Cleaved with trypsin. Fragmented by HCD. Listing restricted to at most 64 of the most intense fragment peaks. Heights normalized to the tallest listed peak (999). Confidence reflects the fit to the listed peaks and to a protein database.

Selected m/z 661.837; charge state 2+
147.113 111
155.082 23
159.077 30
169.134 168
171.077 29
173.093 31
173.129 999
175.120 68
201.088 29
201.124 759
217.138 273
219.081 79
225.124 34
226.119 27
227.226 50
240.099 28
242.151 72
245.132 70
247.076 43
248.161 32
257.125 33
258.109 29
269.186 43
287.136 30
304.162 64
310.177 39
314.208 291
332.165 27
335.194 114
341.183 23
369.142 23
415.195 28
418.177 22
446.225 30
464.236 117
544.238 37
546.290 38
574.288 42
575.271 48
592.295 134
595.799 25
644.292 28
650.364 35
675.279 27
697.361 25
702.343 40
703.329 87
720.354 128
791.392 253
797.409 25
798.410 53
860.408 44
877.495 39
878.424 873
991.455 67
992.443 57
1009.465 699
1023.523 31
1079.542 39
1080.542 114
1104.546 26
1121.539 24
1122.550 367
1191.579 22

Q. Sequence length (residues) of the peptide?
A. 12 residues long.

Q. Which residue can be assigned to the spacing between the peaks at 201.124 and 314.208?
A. The residue mass of leucine or isoleucine (L/I) is 113.084, which matches the gap of 113.084.

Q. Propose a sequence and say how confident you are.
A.
1. SIIMSAQQESTK, 0.99

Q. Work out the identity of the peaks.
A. 147.11 = y1, 159.08 = SA internal, 173.13 = a2, 201.12 = b2, 217.14 = IM-28 internal, 219.08 = MS internal, 240.10 = QE-18 internal, 245.13 = IM internal, 248.16 = y2, 257.13 = QQ internal, 258.11 = QE internal, 287.14 = SAQ internal, 314.21 = b3, 332.17 = IMS internal, 335.19 = y3, 415.20 = SAQQ internal, 418.18 = MSAQ internal, 446.23 = y4-18, 464.24 = y4, 574.29 = y5-18, 575.27 = y5-17, 592.30 = y5, 702.34 = y6-18, 703.33 = y6-17, 720.35 = y6, 791.39 = y7, 860.41 = y8-18, 878.42 = y8, 991.46 = y9-18, 992.44 = y9-17, 1009.47 = y9, 1104.55 = y10-18, 1122.55 = y10

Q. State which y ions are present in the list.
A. y1, y2, y3, y4, y5, y6, y7, y8, y9 and y10.

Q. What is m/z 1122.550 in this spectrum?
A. m/z 1122.550 is y10: the last 10 residues (IMSAQQESTK), charge 1+.

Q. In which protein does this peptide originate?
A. Stalled ribosome sensor GCN1 (gcn1, A0AC58G8S1), residues 779 to 790.

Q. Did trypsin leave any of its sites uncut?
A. It has none.